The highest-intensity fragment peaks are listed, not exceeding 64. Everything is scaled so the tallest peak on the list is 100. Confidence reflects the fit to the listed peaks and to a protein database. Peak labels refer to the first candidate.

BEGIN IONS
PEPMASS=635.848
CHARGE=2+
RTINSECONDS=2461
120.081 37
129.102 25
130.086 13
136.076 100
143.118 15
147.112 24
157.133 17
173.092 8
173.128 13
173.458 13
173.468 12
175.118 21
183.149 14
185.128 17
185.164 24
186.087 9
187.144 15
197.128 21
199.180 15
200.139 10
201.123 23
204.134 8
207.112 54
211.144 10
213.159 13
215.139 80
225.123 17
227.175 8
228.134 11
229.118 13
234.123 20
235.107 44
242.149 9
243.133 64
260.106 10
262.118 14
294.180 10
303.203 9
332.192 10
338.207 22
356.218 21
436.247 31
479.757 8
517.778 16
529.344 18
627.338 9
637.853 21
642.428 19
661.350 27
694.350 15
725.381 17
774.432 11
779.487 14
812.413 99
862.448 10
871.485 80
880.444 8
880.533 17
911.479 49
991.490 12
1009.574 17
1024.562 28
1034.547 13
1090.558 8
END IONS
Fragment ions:
immonium F	120.08
y1	175.12
a2	234.12
b2	262.12
y4	529.34
precursor-NH3(2+)	627.34
y5	642.43
y6	779.49
y7	880.53
y8	1009.57
Best hit: NFETHILQIR, strong
Molecular formula: C57H91N17O16; Monoisotopic mass: 1269.6830 Da; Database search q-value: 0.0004; Precursor neutral mass: 1269.681 Da; Stretches of unproven order: N1-F2, L7-I9

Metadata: Protease: trypsin. Acquisition: HCD on Orbitrap Fusion.